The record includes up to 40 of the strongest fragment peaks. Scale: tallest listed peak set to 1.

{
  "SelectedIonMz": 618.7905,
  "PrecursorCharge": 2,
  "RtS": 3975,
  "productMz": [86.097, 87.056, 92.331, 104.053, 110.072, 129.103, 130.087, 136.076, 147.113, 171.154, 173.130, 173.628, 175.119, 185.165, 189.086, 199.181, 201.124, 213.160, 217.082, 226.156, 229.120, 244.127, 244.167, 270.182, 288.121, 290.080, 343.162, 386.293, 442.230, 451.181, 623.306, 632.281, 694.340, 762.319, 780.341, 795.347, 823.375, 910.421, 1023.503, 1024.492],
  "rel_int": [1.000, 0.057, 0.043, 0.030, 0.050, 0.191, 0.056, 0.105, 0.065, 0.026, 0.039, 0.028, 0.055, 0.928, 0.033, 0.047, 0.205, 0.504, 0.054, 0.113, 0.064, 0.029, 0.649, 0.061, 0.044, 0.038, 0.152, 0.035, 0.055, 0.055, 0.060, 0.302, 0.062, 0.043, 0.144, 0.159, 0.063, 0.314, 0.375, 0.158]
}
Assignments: 175.119: y1, 632.281: y5, 795.347: y6, 229.120: b2, 343.162: b3, 442.230: b4, 201.124: a2, 86.097: L/I immonium, 87.056: N immonium, 136.076: Y immonium
Suggested sequence: DLNVYPAEC[+57.0215]R [99%]
Modifications: carbamidomethylation on C9
Chemical formula: C52H81N15O18S
Theoretical neutral mass: 1235.5605 Da
Error: +4.8 ppm

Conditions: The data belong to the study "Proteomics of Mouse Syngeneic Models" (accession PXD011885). Organism(s): Mus musculus. Ten commonly used mouse syngeneic tumor models were characterised by proteomics, alongside genomics and transcriptomics, to compare them with human tumors for immuno-oncology model selection. Cells grown in vitro and tumors grown in immunocompetent strain-matched mice were split into membrane-enriched and soluble fractions. These runs are membrane fractions, one per model. Experimental condition: strain: EL4; tumor type: T cell lymphoma; extract: membrane-enriched fraction. Digestion of the proteins employed trypsin. Recorded with HCD fragmentation (instrument: Q Exactive).